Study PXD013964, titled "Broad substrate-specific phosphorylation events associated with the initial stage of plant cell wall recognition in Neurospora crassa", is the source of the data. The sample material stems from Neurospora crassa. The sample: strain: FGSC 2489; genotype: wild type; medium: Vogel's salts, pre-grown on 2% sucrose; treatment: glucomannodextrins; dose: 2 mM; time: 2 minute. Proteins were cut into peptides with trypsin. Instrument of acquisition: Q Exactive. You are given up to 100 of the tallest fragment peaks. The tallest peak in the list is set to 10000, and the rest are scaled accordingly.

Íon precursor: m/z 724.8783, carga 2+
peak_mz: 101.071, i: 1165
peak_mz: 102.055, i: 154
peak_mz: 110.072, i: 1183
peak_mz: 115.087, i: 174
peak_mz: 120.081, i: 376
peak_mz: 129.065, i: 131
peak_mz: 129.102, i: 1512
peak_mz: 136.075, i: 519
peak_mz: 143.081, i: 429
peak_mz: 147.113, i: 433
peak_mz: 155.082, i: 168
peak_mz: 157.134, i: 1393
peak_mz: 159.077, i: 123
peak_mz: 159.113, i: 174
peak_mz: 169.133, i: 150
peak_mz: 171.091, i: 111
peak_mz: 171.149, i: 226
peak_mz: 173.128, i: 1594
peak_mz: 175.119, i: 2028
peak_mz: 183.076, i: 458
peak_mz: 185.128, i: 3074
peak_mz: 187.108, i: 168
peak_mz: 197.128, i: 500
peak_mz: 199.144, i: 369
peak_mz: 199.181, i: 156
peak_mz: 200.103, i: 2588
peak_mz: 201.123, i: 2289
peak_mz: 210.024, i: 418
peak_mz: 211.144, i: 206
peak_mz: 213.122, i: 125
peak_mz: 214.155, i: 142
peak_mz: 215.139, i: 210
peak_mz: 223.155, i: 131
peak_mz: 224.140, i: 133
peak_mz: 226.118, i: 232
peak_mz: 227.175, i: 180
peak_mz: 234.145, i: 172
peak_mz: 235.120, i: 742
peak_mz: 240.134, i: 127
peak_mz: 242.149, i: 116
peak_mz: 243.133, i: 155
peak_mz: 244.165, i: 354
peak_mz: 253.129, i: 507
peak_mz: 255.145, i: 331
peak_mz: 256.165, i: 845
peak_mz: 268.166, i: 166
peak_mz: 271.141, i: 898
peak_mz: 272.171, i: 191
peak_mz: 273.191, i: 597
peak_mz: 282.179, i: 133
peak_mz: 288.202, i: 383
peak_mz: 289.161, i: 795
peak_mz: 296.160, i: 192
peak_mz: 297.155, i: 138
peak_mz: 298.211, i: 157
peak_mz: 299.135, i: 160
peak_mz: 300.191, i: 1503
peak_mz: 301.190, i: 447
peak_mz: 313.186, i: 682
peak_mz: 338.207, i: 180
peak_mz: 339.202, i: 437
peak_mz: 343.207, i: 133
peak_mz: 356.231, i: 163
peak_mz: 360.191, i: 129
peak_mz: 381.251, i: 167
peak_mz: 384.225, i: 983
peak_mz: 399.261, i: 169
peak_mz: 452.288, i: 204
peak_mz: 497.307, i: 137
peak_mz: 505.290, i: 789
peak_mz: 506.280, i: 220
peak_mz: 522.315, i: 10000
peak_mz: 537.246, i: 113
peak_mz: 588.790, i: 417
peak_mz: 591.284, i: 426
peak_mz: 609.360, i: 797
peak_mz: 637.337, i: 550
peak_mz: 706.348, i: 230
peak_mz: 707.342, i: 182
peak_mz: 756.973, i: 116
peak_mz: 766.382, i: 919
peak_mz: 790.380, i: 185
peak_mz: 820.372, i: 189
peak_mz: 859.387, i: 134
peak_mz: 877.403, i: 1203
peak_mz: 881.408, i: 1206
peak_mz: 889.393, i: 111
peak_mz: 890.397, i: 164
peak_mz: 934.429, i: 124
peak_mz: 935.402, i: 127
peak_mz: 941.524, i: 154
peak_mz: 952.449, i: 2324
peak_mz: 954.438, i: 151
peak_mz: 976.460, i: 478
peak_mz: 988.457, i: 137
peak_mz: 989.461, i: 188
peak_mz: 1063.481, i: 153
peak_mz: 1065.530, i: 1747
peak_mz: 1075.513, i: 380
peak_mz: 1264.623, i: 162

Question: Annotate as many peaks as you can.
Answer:
* 101.071 = Q immonium
* 102.055 = E immonium
* 110.072 = H immonium
* 115.087 = AA-CO internal
* 143.081 = AA internal
* 157.134 = a2
* 175.119 = y1
* 185.128 = b2
* 200.103 = AQ internal
* 214.155 = QL-CO internal
* 235.120 = PH internal
* 242.149 = QL internal
* 256.165 = b3
* 271.141 = AAQ internal
* 288.202 = y2
* 313.186 = AQL internal
* 356.231 = a4
* 384.225 = b4
* 497.307 = b5
* 505.290 = y4-NH3
* 522.315 = y4
* 588.790 = y10-NH3^2+
* 637.337 = y5
* 766.382 = y6
* 881.408 = y7
* 934.429 = y8-H2O
* 952.449 = y8
* 1065.530 = y9
* 1264.623 = y11

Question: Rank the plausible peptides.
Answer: LAAQLADEDPHLR 99%

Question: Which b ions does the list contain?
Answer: b2, b3, b4 and b5.

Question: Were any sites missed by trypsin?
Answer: No.